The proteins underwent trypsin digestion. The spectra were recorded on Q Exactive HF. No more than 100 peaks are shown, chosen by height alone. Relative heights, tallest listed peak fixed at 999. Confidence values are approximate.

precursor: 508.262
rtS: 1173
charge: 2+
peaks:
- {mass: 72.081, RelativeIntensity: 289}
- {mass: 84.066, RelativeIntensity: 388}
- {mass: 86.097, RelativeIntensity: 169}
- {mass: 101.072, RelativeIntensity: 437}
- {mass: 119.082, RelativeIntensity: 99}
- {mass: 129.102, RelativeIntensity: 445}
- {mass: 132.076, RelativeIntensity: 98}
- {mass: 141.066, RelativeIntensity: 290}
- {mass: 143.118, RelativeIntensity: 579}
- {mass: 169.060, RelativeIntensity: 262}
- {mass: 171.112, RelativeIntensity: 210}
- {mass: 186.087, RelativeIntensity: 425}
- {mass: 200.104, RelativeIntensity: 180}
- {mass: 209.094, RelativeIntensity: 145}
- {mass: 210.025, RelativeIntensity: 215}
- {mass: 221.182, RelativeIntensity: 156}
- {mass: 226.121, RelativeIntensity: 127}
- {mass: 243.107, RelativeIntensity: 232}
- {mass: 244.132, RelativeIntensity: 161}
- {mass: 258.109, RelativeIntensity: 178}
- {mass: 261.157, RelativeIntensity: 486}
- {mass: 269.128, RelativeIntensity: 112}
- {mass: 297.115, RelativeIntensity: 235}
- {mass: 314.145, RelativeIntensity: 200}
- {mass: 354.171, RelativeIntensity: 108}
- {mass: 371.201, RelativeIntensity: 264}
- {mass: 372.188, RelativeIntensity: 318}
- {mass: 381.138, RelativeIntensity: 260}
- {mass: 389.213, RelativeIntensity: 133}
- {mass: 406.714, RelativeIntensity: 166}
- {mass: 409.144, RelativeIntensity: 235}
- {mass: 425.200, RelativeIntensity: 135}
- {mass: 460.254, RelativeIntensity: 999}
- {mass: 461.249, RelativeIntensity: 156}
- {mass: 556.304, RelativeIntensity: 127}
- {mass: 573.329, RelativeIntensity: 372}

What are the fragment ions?
460.254 [y4]; 261.157 [y2]; 129.102 [y1-H2O]; 101.072 [Q immonium]; 186.087 [b2]; 573.329 [y5]; 372.188 [y3-NH3]; 371.201 [y3-H2O]; 169.060 [b2-NH3]; 297.115 [b3-NH3]; 243.107 [internal-NQ]; 314.145 [b3]; 200.104 [internal-AQ]; 258.109 [internal-QE]; 86.097 [L/I immonium]; 406.714 [y7-H2O²⁺]; 244.132 [y2-NH3]; 389.213 [y3]; 556.304 [y5-NH3]

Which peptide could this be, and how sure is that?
{"ANQEIAQNK": "confident"}

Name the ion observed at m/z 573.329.
Ion y5 is the peak at m/z 573.329: the last 5 residues (IAQNK), charge 1+.

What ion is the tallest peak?
What appears at m/z 460.254 is y4, namely the last 4 residues (AQNK), charge 1+.

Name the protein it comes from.
ATP synthase subunit b (atpF, Q04HT5, Streptococcus pneumoniae), residues 110 to 118.

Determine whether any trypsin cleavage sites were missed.
There are none.